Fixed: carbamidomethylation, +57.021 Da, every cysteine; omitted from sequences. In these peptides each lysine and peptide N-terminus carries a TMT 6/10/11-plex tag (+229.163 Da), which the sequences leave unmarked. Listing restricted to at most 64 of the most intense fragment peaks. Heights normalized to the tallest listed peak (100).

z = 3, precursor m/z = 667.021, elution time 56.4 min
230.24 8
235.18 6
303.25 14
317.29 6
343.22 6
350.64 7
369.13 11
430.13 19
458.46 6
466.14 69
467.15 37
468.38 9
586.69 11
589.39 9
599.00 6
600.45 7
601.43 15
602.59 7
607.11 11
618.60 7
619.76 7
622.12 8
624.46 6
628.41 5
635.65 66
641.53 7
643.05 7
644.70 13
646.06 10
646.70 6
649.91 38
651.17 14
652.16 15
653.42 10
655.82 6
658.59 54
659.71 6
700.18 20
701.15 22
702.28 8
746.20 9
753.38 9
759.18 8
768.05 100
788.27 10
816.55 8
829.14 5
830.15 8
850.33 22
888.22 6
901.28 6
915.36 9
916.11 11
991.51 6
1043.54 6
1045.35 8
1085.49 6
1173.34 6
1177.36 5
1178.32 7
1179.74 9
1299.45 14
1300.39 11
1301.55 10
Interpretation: GLNSWQQQQPHPPPR
How sure: 90%
Other candidates: n/a
PTMs: only the fixed ones
Calculated mass: 1998.0387 Da
Cleavages seen: 8 of 14
From protein: Tensin-1 (Tns1, E9Q0S6)
Protein positions: 817-831
Protein's organism: Mus musculus
Observed mass: 1998.041 Da
Peak annotations:
230.24 8 unknown
235.18 6 unknown
303.25 14 unknown
317.29 6 unknown
343.22 6 unknown
350.64 7 y6^2+
369.13 11 y3
430.13 19 unknown
458.46 6 unknown
466.14 69 y4
467.15 37 unknown
468.38 9 unknown
586.69 11 b8^2+
589.39 9 unknown
599.00 6 unknown
600.45 7 unknown
601.43 15 b4
602.59 7 b4 iso1
607.11 11 y10^2+
618.60 7 unknown
619.76 7 unknown
622.12 8 unknown
624.46 6 unknown
628.41 5 unknown
635.65 66 unknown
641.53 7 unknown
643.05 7 unknown
644.70 13 unknown
646.06 10 unknown
646.70 6 unknown
649.91 38 b9^2+
651.17 14 unknown
652.16 15 unknown
653.42 10 unknown
655.82 6 unknown
658.59 54 unknown
659.71 6 unknown
700.18 20 y6
701.15 22 unknown
702.28 8 unknown
746.20 9 unknown
753.38 9 unknown
759.18 8 unknown
768.05 100 unknown
788.27 10 unknown
816.55 8 unknown
829.14 5 unknown
830.15 8 unknown
850.33 22 unknown
888.22 6 unknown
901.28 6 unknown
915.36 9 b6
916.11 11 unknown
991.51 6 unknown
1043.54 6 b7
1045.35 8 unknown
1085.49 6 unknown
1173.34 6 unknown
1177.36 5 unknown
1178.32 7 unknown
1179.74 9 unknown
1299.45 14 b9
1300.39 11 b9 iso1
1301.55 10 unknown

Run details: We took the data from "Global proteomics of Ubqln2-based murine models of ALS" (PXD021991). The study's record names Homo sapiens and Mus musculus. The study asks how loss or mutation of the proteasome shuttle UBQLN2, linked to familial ALS/FTD, changes the proteome of mouse neural tissue. This dataset is one TMT10-plex of hippocampus from Ubqln2 knockout and wild-type littermate male mice. It was split into 12 high-pH reversed-phase fractions, each analysed by SPS-MS3. Recorded for this sample: material: hippocampus; tmt channels: Ubqln2 knockout and wild type littermates mixed; method: TMT10-plex SPS-MS3, Orbitrap Fusion; fraction: 8. Enzymatic digestion was performed using trypsin. The fragmentation method was CID. Expect fragment mass errors of up to 0.5 m/z.